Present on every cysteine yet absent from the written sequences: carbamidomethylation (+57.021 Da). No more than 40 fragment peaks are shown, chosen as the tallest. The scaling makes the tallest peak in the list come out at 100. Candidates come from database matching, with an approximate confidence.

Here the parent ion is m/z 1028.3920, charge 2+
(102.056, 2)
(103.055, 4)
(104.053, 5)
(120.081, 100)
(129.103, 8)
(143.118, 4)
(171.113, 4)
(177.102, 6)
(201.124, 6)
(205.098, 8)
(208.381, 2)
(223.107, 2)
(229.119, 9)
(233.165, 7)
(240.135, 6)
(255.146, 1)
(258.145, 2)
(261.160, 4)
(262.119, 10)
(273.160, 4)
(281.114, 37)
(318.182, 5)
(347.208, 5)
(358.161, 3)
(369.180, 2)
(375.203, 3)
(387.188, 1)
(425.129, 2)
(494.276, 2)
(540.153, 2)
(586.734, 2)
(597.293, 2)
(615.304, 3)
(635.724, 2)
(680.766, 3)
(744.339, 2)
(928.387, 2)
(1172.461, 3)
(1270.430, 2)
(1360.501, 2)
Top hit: VEEKEES(ph)DEDMGFGLFD - very strong, 99%
Matched intensity: 88%
Bonds covered: 6 of 16
Neutral mass: 2054.769 Da
Stretches of unproven order: V1-E2, K4-E5, S7-D10, M11-L15, F16-D17
Identified fragments:
102.056 → imm. E
104.053 → imm. M
120.081 → imm. F
143.118 → internal-GL-CO
171.113 → internal-GL
177.102 → internal-GF-CO
201.124 → a2
205.098 → internal-GF
229.119 → b2
233.165 → internal-LF-CO
240.135 → internal-EK-H2O
258.145 → internal-EK
261.160 → internal-LF
262.119 → internal-GFG
281.114 → y2
318.182 → internal-FGL
358.161 → b3
369.180 → internal-EEK-H2O
375.203 → internal-GFGL
387.188 → internal-EEK
586.734 → b10-H3PO4^2
597.293 → b5-H2O
615.304 → b5
635.724 → b10^2
680.766 → b12-H3PO4^2
744.339 → b6
928.387 → b8-H3PO4
1172.461 → b10-H3PO4
1270.430 → b10

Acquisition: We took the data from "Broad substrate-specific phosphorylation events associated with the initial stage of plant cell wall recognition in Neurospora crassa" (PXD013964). Organism(s): Neurospora crassa. Sample conditions: strain: FGSC 2489; genotype: wild type; medium: Vogel's salts, pre-grown on 2% sucrose; treatment: cellobiose; dose: 0.5%; time: 2 minute; extract: IMAC phosphopeptide enrichment. Digested with trypsin. Instrument | Q Exactive.